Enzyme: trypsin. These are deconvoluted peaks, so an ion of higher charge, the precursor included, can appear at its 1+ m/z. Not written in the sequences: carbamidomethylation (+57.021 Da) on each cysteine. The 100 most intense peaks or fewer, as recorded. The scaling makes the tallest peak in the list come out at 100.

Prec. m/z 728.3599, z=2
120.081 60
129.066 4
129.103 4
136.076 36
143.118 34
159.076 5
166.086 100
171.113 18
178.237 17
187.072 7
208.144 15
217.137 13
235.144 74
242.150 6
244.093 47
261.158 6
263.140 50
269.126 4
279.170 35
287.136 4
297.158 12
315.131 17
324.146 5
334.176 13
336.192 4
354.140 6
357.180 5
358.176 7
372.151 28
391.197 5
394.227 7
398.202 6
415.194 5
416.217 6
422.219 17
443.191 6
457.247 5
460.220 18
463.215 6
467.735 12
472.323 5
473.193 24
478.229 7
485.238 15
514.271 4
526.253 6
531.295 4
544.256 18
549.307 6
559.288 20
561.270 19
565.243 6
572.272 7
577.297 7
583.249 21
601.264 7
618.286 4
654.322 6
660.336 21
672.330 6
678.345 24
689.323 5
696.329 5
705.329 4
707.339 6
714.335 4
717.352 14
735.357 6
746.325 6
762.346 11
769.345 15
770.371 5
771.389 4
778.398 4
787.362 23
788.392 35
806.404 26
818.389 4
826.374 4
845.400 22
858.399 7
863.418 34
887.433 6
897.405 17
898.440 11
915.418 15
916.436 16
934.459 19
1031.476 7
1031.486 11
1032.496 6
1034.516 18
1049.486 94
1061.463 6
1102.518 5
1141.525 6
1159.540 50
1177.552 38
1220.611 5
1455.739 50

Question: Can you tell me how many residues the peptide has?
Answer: Length: 16 residues.

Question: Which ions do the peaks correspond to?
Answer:
166.086,y1
279.170,y2
336.192,y3
263.140,b2
334.176,b3
391.197,b4
478.229,b5
577.297,b6
678.345,b7
806.404,b9
863.418,b10
934.459,b11
1049.486,b12
1177.552,b14
261.158,y2-H2O
460.220,b5-H2O
559.288,b6-H2O
660.336,b7-H2O
717.352,b8-H2O
788.392,b9-H2O
1031.476,b12-H2O
1102.518,b13-H2O
1159.540,b14-H2O
235.144,a2
549.307,a6
129.066,int(AG)
143.118,int(VA-CO)
159.076,int(TG)
171.113,int(VA)
187.072,int(AD)
242.150,int(AGL)
244.093,int(GAD)
287.136,int(TGAG)
315.131,int(AGAD)
120.081,imm F
136.076,imm Y

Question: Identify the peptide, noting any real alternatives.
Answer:
1. YVAGSVTGAGADAGLF [0.99]

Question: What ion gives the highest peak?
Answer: The identity of the m/z 166.086 peak is y1: the last residue (F), charge 1+.

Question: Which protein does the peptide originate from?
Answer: Fructose-bisphosphate aldolase (LOC113493218, A0A7E5VF44, Trichoplusia ni), residues 396 to 411.

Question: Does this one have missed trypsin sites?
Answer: It has none.